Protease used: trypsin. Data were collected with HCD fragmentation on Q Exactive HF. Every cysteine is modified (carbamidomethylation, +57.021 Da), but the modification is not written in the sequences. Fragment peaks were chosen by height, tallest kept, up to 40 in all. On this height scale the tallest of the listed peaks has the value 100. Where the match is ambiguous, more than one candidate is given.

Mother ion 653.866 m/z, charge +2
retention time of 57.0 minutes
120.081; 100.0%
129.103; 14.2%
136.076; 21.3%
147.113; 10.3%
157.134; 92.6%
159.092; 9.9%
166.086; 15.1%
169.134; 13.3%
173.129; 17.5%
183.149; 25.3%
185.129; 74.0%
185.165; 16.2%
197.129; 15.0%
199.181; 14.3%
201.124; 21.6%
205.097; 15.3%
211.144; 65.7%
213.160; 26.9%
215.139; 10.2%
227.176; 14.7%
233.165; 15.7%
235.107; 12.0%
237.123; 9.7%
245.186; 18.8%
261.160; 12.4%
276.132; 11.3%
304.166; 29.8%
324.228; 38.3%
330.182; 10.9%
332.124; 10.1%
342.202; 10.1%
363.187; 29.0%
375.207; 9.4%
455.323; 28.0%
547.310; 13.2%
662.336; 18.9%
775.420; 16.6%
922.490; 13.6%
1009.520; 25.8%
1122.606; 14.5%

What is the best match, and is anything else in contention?
AILSFIDAISEK
Confidence: 99%
Lower-ranked matches: none in contention

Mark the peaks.
immonium F = 120.081, y1-H2O = 129.103, y1 = 147.113, a2 = 157.134, internal LS-CO = 173.129, b2 = 185.129, internal IL-CO = 199.181, internal LS = 201.124, internal IL = 227.176, internal FI-CO = 233.165, internal SF = 235.107, internal FI = 261.160, y3 = 363.187, y5 = 547.310, y6 = 662.336, y7 = 775.420, y8 = 922.490, y9 = 1009.520, y10 = 1122.606

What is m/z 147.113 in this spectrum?
At m/z 147.113: y1, corresponding to the last residue (K), charge 1+.

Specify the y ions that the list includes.
y1, y3, y5, y6, y7, y8, y9 and y10.

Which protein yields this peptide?
RNA cytidine acetyltransferase (KRE33, P53914), residues 262 to 273.